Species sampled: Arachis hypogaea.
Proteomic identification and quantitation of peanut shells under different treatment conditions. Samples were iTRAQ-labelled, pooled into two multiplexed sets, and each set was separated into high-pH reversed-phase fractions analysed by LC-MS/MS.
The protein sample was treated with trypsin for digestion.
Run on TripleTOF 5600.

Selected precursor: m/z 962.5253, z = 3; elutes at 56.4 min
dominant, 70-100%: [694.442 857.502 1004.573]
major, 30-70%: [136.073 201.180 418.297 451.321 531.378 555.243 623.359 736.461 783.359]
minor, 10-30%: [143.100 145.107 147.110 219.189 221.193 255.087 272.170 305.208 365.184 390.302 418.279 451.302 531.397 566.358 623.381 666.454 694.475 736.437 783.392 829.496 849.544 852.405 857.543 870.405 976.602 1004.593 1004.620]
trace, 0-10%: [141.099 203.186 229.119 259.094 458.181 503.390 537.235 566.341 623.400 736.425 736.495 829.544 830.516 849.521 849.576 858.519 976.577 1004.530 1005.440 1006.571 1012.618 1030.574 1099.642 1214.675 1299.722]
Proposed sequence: [+304.2054]-LLYYFPPTSGDLDSYIIGDK[+304.2054] (very high)
Mods: an iTRAQ 8-plex tag on the N-terminus and an iTRAQ 8-plex tag on K20; Matched intensity: 53%; Backbone bonds with an ion: 14 of 19; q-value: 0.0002
Identified fragments: imm Y = 136.07; internal DL = 229.12; a1 = 390.30; b1 = 418.30; y1 = 451.32; a2 = 503.39; b2 = 531.38; internal PPTSGD = 555.24; y2 = 566.34; y3 = 623.36; a3 = 666.45; b3 = 694.44; y4 = 736.46; y5 = 849.54; b4 = 857.50; a5 = 976.58; b5 = 1004.57; y6 = 1012.62; y7 = 1099.64; y8 = 1214.68; b8 = 1299.72